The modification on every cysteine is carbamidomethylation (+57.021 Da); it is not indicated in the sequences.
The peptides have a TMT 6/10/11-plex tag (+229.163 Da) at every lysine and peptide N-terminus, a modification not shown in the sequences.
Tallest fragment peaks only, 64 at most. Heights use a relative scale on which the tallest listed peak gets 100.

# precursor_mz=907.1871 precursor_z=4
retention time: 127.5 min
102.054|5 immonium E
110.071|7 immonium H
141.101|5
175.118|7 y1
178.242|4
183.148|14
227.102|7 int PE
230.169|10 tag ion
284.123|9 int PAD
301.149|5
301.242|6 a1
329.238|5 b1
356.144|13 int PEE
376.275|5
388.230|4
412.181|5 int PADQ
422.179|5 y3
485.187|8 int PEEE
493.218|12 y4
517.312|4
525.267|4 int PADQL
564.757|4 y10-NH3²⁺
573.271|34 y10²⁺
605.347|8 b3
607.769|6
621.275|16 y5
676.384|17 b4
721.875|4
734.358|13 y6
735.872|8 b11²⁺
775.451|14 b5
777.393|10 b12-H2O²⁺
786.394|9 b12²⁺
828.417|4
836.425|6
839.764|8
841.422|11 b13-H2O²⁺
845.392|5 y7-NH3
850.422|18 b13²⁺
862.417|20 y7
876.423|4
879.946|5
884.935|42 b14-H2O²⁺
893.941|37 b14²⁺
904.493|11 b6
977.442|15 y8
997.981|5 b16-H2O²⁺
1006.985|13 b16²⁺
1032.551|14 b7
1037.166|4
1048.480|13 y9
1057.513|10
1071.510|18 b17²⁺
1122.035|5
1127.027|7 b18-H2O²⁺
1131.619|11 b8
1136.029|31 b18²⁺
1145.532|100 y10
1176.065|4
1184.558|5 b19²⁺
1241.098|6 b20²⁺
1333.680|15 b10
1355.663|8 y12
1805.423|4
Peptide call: VFEAVEQVSDHTQSPEEEPIPADQLQASCR (very high, 99%)
Modifications: only the fixed ones
Mass error: -0.3 ppm
Intensity explained: 86%
Bonds covered: 25 of 29
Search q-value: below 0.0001
Order not fixed by the main ion series: F2-E3, S9-D10, P15-E16, S28-C29

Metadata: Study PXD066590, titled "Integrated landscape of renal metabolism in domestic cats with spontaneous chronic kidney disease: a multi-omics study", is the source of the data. Origin (species): Felis catus. Sample conditions: material: kidney cortex. Enzyme used for proteolysis: trypsin. Source instrument: Orbitrap Fusion Lumos.